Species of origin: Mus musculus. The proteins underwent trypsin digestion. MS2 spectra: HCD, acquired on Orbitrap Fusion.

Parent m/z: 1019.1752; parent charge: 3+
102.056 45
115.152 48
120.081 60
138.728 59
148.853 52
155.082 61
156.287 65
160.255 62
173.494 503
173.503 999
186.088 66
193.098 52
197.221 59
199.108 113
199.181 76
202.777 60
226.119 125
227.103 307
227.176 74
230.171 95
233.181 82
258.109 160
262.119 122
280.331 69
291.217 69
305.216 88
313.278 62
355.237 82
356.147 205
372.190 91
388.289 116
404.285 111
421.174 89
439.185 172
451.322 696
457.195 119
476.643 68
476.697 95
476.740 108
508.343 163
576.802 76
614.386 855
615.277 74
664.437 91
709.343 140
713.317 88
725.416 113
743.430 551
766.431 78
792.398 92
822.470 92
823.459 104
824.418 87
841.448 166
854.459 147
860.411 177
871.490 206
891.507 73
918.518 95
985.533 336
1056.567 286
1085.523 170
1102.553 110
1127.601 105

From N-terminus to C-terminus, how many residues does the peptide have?
25 residues in total.

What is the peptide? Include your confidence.
LLGADSANVFNIQEPEETAANQEYK[+304.2071] (99%)

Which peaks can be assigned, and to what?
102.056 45 immonium E
115.152 48 ?
120.081 60 immonium F
138.728 59 ?
148.853 52 ?
155.082 61 ?
156.287 65 ?
160.255 62 ?
173.494 503 ?
173.503 999 ?
186.088 66 int(AN)
193.098 52 ?
197.221 59 ?
199.108 113 int(EP-CO)
199.181 76 a_2
202.777 60 ?
226.119 125 ?
227.103 307 int(EP)
227.176 74 b_2
230.171 95 ?
233.181 82 ?
258.109 160 int(QE)
262.119 122 int(FN)
280.331 69 ?
291.217 69 ?
305.216 88 intact tag
313.278 62 ?
355.237 82 b_4
356.147 205 int(EPE)
372.190 91 int(SANV)
388.289 116 ?
404.285 111 ?
421.174 89 int(QEY)
439.185 172 ?
451.322 696 y_1
457.195 119 int(PEET)
476.643 68 ?
476.697 95 ?
476.740 108 ?
508.343 163 ?
576.802 76 ?
614.386 855 y_2
615.277 74 ?
664.437 91 ?
709.343 140 ?
713.317 88 ?
725.416 113 y_3-H2O
743.430 551 y_3
766.431 78 ?
792.398 92 y_11 2+
822.470 92 ?
823.459 104 ?
824.418 87 b_9-NH3
841.448 166 b_9
854.459 147 y_4-NH3
860.411 177 ?
871.490 206 y_4
891.507 73 ?
918.518 95 ?
985.533 336 y_5
1056.567 286 y_6
1085.523 170 b_11-NH3
1102.553 110 b_11
1127.601 105 y_7